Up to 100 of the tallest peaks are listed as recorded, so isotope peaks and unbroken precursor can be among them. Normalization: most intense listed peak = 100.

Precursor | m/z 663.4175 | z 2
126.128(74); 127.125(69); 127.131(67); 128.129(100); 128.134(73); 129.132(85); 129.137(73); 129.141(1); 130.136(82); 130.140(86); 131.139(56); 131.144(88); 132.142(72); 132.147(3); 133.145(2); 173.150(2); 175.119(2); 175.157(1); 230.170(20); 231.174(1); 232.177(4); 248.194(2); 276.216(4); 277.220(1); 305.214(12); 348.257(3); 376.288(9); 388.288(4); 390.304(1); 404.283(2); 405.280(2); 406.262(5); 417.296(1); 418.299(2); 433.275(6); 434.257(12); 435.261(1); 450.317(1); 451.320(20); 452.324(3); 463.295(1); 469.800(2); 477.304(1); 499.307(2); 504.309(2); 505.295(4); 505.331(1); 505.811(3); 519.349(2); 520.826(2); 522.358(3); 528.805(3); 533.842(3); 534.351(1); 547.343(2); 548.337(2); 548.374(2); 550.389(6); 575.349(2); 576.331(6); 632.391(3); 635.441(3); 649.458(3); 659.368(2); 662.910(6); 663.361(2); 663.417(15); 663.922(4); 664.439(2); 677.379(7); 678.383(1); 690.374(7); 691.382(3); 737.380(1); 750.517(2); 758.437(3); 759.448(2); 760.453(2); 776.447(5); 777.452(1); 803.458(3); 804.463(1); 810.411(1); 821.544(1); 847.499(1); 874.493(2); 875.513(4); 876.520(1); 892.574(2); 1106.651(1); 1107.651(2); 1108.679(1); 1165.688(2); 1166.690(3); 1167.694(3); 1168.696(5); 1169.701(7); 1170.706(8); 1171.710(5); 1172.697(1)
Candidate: [TMTpro]-EAATVVK[TMTpro]
Match confidence: firm, 99%
Runners-up: -
Modified residues: a TMTpro tag on the N-terminus and a TMTpro tag on K7 | Calculated monoisotopic mass: 1324.8211 Da
Annotation:
- reporter, 126.13
- reporter, 127.13
- reporter, 127.13
- reporter, 128.13
- reporter, 128.13
- reporter, 129.13
- reporter, 129.14
- reporter, 129.14
- reporter, 130.14
- reporter, 130.14
- reporter, 131.14
- reporter, 131.14
- reporter, 132.14
- reporter, 132.15
- reporter, 133.15
- tag ion, 305.21
- a1, 406.26
- b1, 434.26
- b1 M+1, 435.26
- y1, 451.32
- y1 M+1, 452.32
- a2, 477.30
- b2, 505.30
- a3, 548.34
- y2, 550.39
- b3, 576.33
- y3, 649.46
- b4-H2O, 659.37
- precursor^2, 663.42
- precursor^2 M+1, 663.92
- b4, 677.38
- b4 M+1, 678.38
- b5-H2O, 758.44
- b5, 776.45
- b5 M+1, 777.45
- y5, 821.54
- b6, 875.51
- b6 M+1, 876.52
- y6, 892.57

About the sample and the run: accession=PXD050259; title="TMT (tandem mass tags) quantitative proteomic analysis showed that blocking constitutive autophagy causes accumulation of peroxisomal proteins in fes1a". The sample analysed here came from Arabidopsis thaliana. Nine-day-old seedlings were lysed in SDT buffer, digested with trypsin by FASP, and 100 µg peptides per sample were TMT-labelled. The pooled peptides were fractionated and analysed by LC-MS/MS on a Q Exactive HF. Conditions of this sample: material: seedlings; medium: MS solid medium. Cleavage enzyme: trypsin. Which instrument and fragmentation? Q Exactive HF and HCD.